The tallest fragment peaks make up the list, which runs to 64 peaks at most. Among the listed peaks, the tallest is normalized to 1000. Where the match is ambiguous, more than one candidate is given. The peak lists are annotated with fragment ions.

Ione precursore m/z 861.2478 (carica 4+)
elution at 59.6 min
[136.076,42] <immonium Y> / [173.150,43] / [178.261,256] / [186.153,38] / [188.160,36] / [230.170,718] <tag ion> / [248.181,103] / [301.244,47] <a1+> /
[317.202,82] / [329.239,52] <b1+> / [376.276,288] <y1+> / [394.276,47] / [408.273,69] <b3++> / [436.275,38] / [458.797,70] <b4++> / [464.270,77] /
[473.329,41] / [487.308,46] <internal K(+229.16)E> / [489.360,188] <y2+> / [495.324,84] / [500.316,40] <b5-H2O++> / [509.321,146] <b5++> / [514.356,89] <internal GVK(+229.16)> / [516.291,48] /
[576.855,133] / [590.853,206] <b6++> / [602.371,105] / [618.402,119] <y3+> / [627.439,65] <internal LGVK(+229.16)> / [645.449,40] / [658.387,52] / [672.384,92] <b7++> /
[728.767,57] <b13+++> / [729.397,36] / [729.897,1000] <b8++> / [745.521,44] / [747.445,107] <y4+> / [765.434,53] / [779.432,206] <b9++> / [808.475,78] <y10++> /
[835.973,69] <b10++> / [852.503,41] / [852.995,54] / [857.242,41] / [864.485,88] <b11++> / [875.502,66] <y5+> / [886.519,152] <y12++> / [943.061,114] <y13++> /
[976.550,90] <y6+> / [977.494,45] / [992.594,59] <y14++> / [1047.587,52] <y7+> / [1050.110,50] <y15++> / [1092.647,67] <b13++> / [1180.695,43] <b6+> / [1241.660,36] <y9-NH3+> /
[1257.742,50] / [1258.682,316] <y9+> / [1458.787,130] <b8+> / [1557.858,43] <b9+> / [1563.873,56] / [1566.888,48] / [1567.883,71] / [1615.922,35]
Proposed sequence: (+229.16)-VK(+229.16)ETTYYDVLGVK(+229.16)PNATQEELK(+229.16)
Probability correct: 99%
Next best: nothing close
Modifications: a TMT 6/10/11-plex tag on the N-terminus, a TMT 6/10/11-plex tag on K2, a TMT 6/10/11-plex tag on K13 and a TMT 6/10/11-plex tag on K22
Calculated monoisotopic mass: 3440.9578 Da
Precursor error: +1.2 ppm
Backbone bonds with an ion: 19 of 21
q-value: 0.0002
Neutral mass: 3440.962 Da

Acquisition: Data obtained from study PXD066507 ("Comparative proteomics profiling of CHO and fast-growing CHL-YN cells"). Organism(s): Cricetulus griseus. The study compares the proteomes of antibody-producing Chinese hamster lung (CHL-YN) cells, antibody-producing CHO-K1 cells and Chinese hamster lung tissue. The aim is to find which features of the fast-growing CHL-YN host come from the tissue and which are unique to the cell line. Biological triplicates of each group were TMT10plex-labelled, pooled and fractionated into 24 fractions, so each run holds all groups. Experimental condition: tmt channels: CHO-K1-IgG cells, CHL-YN-IgG cells, lung tissue (triplicates); fraction: 12. Digest: trypsin. Peptides were fragmented with HCD and the spectra were recorded on Orbitrap Fusion Lumos.